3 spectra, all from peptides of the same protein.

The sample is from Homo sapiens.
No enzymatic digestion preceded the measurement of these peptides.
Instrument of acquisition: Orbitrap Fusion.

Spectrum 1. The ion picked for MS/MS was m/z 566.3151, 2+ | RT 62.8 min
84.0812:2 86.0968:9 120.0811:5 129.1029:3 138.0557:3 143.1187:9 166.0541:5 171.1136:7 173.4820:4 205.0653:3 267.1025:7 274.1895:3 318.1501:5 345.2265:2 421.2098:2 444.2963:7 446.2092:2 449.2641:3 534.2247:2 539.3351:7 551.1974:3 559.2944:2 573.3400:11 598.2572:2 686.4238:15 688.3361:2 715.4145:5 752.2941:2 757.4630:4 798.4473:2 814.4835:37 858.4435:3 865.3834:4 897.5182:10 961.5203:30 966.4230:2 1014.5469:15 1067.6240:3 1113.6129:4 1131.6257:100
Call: AVM(ox)GALEGLRV
Probability correct: 99%
Other contenders: none close
Peak labels: [(1131.6257, "p"), (814.4835, "y8"), (961.5203, "y9"), (686.4238, "y6"), (1014.5469, "b10"), (573.3400, "y5"), (897.5182, "y9-CH4SO"), (143.1187, "a2"), (86.0968, "imm. L/I"), (444.2963, "y4"), (171.1136, "b2"), (318.1501, "b3"), (757.4630, "y7"), (205.0653, "int. M(ox)G"), (858.4435, "b9"), (274.1895, "y2"), (688.3361, "b7"), (446.2092, "b5"), (559.2944, "b6")]

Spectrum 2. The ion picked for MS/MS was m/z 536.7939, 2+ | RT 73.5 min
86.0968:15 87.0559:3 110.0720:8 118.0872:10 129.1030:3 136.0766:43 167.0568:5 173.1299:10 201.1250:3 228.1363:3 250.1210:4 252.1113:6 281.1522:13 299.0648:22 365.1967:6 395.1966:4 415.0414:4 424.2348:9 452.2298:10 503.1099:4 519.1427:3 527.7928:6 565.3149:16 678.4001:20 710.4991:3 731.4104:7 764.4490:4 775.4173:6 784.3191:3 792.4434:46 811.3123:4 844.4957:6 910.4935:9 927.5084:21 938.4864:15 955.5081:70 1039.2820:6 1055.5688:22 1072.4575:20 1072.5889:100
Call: SLNHLLNYV
Probability correct: 99%
Other contenders: none close
Peak labels: [(1072.5889, "p"), (955.5081, "b8"), (792.4434, "b7"), (136.0766, "imm. Y"), (927.5084, "a8"), (678.4001, "b6"), (565.3149, "b5"), (86.0968, "imm. L/I"), (938.4864, "b8-NH3"), (281.1522, "y2"), (452.2298, "b4"), (118.0872, "y1"), (173.1299, "a2"), (424.2348, "a4"), (110.0720, "imm. H"), (365.1967, "int. LNH"), (527.7928, "p-H2O++"), (252.1113, "int. NH"), (775.4173, "b7-NH3"), (395.1966, "y3"), (764.4490, "a7"), (201.1250, "b2"), (87.0559, "imm. N"), (228.1363, "int. LN")]

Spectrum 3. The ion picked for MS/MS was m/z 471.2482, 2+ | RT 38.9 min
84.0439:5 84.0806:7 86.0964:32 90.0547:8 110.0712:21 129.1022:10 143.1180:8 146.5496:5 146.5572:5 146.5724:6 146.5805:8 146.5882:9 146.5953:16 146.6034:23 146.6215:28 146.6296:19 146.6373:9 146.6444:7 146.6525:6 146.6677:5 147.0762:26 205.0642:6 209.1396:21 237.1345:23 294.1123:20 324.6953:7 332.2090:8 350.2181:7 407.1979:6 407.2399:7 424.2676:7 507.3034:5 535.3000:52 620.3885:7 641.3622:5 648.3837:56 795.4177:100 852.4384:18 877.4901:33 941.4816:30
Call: HVIQAVM(ox)GA
Probability correct: 99%
Other contenders: none close
Peak labels: [(795.4177, "b7"), (648.3837, "b6"), (86.0964, "imm. L/I"), (941.4816, "p"), (147.0762, "y2"), (237.1345, "b2"), (209.1396, "a2"), (110.0712, "imm. H"), (294.1123, "y3"), (852.4384, "b8"), (332.2090, "b3-H2O"), (90.0547, "y1"), (350.2181, "b3"), (324.6953, "b6++"), (620.3885, "a6"), (205.0642, "int. M(ox)G"), (84.0439, "imm. Q-NH3"), (641.3622, "y7-CH4SO")]

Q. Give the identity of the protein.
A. Splicing factor 3B subunit 1 (SF3B1, O75533).

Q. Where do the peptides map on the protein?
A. SLNHLLNYV (1207-1215), HVIQAVMGA (1225-1233), AVMGALEGLRV (1229-1239).

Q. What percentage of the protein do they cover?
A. Residue count: 24 covered of 1304 total (2%).